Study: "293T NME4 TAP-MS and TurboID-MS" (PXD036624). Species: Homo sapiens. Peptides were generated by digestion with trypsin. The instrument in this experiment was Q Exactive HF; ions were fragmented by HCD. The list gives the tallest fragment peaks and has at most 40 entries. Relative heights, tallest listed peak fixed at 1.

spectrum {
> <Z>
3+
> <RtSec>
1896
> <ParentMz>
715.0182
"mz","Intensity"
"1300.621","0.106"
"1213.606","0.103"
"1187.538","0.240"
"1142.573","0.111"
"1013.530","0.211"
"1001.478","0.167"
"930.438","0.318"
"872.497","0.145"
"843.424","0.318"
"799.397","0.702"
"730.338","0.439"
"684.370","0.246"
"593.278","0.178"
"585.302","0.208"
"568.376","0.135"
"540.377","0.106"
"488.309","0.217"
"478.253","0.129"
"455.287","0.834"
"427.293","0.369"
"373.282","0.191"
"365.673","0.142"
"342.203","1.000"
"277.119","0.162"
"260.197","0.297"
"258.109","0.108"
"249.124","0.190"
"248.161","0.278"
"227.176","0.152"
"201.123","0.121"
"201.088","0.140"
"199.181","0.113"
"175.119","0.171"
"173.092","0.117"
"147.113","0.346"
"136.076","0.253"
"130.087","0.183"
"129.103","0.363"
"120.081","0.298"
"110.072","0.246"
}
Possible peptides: {"ERVEAVN[Deamidated]MAEGIIHDTETK": "99%"}
PTMs: deamidation on N7
Chemical formula: C89H147N25O34S
Calculated mass: 2142.0263 Da
Mass error: +3.0 ppm
Bond coverage: 13 of 18
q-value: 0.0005
From protein: Stress-70 protein, mitochondrial (HSPA9, P38646)
Residues: 577-595
Precursor neutral mass: 2142.033 Da
Residues the ladder does not order: E1-A5, T16-E17
Peak labels:
- y(1), 147.113
- y(2), 248.161
- y(4), 478.253
- y(5), 593.278
- y(6), 730.338
- y(6)^2+, 365.673
- y(7), 843.424
- y(9), 1013.530
- y(10), 1142.573
- y(11), 1213.606
- b(5), 585.302
- b(6), 684.370
- b(7), 799.397
- b(8), 930.438
- b(9), 1001.478
- b(11), 1187.538
- b(12), 1300.621
- y(1)-H2O, 129.103
- y(1)-NH3, 130.087
- b(4)-NH3^2+, 249.124
- EA-CO internal, 173.092
- II-CO internal, 199.181
- EA internal, 201.088
- II internal, 227.176
- AEG internal, 258.109
- imm(H), 110.072